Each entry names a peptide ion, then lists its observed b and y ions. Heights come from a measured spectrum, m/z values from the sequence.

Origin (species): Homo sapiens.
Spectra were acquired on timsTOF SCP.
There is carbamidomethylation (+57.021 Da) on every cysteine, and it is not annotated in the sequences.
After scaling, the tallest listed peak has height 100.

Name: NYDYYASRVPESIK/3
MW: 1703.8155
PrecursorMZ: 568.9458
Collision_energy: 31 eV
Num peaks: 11
347.229 37 y3
393.140 47 b3
458.267 94 y8^2
493.785 100 y9^2
573.324 38 y5
575.317 58 y10^2
615.283 35 b10^2
656.848 66 y11^2
714.362 45 y12^2
795.894 48 y13^2
986.563 29 y9

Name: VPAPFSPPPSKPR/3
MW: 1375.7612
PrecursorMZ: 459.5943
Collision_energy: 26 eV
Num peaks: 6
487.299 79 y4
584.352 100 y5
599.319 86 b6
681.404 63 y6
778.457 75 y7
865.489 30 y8

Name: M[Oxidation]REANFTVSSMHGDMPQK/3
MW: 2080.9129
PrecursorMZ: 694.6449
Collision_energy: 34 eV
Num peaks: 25
372.224 84 y3
383.171 51 b6^2
406.690 50 y7^2
433.186 29 b3
433.695 44 b7^2
483.229 39 b8^2
503.265 28 y4
504.223 22 b4
515.726 51 y9^2
559.242 80 y10^2
618.266 33 b5
675.313 100 y6
704.311 36 b12^2
765.335 41 b6
790.335 50 b14^2
812.372 29 y7
855.855 27 b15^2
866.383 29 b7
904.382 29 b16^2
943.412 37 y8
965.451 27 b8
968.411 22 b17^2
1052.483 23 b9
1117.476 16 y10
1216.545 20 y11

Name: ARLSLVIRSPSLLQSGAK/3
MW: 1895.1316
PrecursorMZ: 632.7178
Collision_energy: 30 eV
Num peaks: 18
362.203 45 y4
450.761 93 y9^2
455.303 78 b8^2
490.262 24 y5
541.346 75 b5
603.346 17 y6
628.870 100 y12^2
640.414 99 b6
647.404 84 b12^2
678.404 13 y13^2
703.946 85 b13^2
767.975 82 b14^2
803.462 39 y8
811.491 70 b15^2
835.004 43 y16^2
840.002 77 b16^2
875.520 57 b17^2
900.515 18 y9

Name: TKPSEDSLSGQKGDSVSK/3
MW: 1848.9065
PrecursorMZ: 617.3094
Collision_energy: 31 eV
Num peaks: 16
230.150 30 b2
333.213 37 y3
420.245 32 y4
496.754 54 y10^2
592.294 32 y6
654.326 55 y13^2
715.842 46 b14^2
718.847 29 y14^2
720.389 25 y7
759.358 17 b15^2
762.363 52 y15^2
810.889 100 y16^2
848.447 25 y8
858.420 22 b8
992.501 43 y10
1192.617 22 y12

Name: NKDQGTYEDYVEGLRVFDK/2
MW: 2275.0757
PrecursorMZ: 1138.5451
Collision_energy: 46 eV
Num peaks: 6
147.113 6 y1
358.172 59 b3
543.252 44 b5
644.300 100 b6
1051.433 14 b9
1225.658 49 y10

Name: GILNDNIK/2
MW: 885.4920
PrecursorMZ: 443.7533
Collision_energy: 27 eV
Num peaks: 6
260.197 66 y2
284.197 6 b3
374.240 49 y3
489.267 100 y4
603.310 77 y5
716.394 95 y6